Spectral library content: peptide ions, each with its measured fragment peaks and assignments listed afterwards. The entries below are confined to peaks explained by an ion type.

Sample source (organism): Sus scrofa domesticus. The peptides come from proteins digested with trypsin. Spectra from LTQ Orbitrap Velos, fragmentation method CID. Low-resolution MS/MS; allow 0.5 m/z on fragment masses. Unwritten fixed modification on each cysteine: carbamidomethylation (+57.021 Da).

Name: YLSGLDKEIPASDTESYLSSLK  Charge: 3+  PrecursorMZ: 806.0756
mz[249.22]=8 [a(2)] mz[277.46]=7 [b(2)] mz[347.48]=9 [y(3)] mz[434.42]=12 [y(4)] mz[547.41]=9 [y(5)]
mz[649.55]=7 [b(6)] mz[699.59]=100 [y(13)++] mz[710.49]=10 [y(6)] mz[736.99]=10 [b(14)-H2O++] mz[746.17]=21 [b(14)++]
mz[779.64]=6 [y(7)-H2O] mz[906.62]=11 [b(8)] mz[926.63]=33 [y(8)] mz[927.58]=11 [y(8) iso1] mz[935.51]=8 [b(17)++]
mz[942.27]=13 [y(17)++] mz[992.02]=17 [b(18)++] mz[1001.61]=7 [b(9)-H2O] mz[1002.57]=16 [b(9)-NH3] mz[1009.71]=10 [y(9)-H2O]
mz[1019.50]=66 [b(9)] mz[1020.59]=31 [b(9) iso1] mz[1027.57]=21 [y(9)] mz[1028.64]=9 [y(9) iso1] mz[1061.91]=16 [y(20)-H2O++]
mz[1070.85]=30 [y(20)++] mz[1142.74]=12 [y(10)] mz[1229.79]=29 [y(11)] mz[1230.69]=10 [y(11) iso1]
Assignment confidence: 99%

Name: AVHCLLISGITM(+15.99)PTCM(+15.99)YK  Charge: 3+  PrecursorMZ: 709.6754
mz[408.33]=15 [y(6)++] mz[457.26]=4 [y(3)] mz[532.33]=22 [y(8)++] mz[574.50]=22 [b(11)-H2O++] mz[581.31]=14 [b(5)]
mz[583.58]=8 [b(11)++] mz[588.73]=4 [y(9)++] mz[657.12]=19 [b(12)++] mz[718.43]=6 [y(5)] mz[797.35]=14 [y(6)-H2O]
mz[807.59]=18 [b(7)] mz[808.66]=6 [b(7) iso1] mz[815.34]=100 [y(6)] mz[816.32]=49 [y(6) iso1] mz[951.54]=10 [b(9)]
mz[952.60]=7 [b(9) iso1] mz[962.37]=23 [y(7)] mz[1063.54]=11 [y(8)] mz[1064.70]=22 [b(10)]
Assignment confidence: 99%